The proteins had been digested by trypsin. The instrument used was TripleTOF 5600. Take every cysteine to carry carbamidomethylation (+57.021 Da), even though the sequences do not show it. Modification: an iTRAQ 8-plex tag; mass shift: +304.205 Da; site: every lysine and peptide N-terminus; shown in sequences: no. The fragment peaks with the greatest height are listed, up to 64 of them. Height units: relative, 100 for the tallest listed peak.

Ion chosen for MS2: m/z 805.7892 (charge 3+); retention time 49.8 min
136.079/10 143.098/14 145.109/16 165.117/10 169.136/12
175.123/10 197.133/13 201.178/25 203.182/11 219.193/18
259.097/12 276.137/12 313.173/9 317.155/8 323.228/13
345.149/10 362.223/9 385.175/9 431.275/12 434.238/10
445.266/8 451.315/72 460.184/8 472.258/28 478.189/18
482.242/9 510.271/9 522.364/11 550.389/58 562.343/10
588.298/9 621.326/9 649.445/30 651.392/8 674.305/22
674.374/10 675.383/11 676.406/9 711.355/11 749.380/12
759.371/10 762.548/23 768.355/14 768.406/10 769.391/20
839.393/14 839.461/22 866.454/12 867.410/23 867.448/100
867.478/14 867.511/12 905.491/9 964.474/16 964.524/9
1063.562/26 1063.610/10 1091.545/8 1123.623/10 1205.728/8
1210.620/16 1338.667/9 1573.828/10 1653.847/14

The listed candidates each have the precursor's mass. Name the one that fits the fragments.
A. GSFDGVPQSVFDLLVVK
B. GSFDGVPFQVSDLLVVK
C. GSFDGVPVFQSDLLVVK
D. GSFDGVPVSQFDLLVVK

Select C (GSFDGVPVFQSDLLVVK). Number of matched b and y ions: 7 for A, 7 for B, 10 for C and 8 for D.

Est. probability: 99%
Peaks accounted for: y1 = 451.32, internal FQSD = 478.19, y2 = 550.39, y3 = 649.45, internal PVFQSD = 674.31, b4 = 711.36, y4 = 762.55, b6 = 867.45, b8 = 1063.56, y8 = 1205.73, b9 = 1210.62, b10 = 1338.67, b13 = 1653.85